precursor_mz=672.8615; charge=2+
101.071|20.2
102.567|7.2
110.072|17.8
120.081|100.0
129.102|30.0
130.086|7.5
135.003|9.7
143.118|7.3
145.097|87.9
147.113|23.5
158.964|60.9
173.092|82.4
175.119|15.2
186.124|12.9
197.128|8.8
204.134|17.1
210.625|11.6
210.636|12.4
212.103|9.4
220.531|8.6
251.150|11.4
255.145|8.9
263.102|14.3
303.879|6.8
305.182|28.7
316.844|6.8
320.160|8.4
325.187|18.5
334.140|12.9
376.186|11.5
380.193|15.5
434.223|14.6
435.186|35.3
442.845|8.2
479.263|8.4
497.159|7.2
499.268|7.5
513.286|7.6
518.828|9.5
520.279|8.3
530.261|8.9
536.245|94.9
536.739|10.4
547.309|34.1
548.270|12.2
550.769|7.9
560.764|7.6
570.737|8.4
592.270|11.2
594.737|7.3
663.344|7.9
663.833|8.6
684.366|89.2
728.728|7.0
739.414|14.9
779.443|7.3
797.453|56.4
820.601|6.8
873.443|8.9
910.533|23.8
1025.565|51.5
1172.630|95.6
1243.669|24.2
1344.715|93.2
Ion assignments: 147.113 y1, 204.134 y2, 305.182 y3, 434.223 y4, 547.309 y5, 684.366 y6, 797.453 y7, 910.533 y8, 1025.565 y9, 513.286 y9^2, 1172.630 y10, 1243.669 y11, 173.092 b2, 320.160 b3, 435.186 b4, 548.270 b5, 129.102 y1-18, 130.086 y1-17, 186.124 y2-18, 779.443 y7-18, 530.261 b5-18, 145.097 a2, 520.279 a5, 1344.715 precursor, 251.150 int IH, 263.102 int FD, 334.140 int AFD, 376.186 int FDI, 380.193 int HLE, 479.263 int DIIH, 110.072 imm H, 120.081 imm F
Best match: TAFDIIHLETGK [0.99]
Modifications: none
Formula: C61H97N15O19
Bonds covered: 11 of 11
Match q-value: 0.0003
Protein: Small ribosomal subunit protein uS7 (rps7, A0A060HG35)
Order taken from the database: none

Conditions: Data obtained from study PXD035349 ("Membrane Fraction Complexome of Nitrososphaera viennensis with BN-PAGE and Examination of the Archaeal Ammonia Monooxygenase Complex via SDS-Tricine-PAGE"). Sample origin: Nitrososphaera viennensis EN76. Experimental condition: strain: EN76; material: membrane fraction; medium: freshwater medium with ammonium chloride and pyruvate; setting: continuous bioreactor culture; extract: n-dodecyl-beta-D-maltoside solubilised membrane proteins, gel bands. The digesting enzyme was trypsin. The mass spectrometer used for acquisition was Q Exactive HF. Fragments with a clear isotope pattern were recalculated as singly charged ions.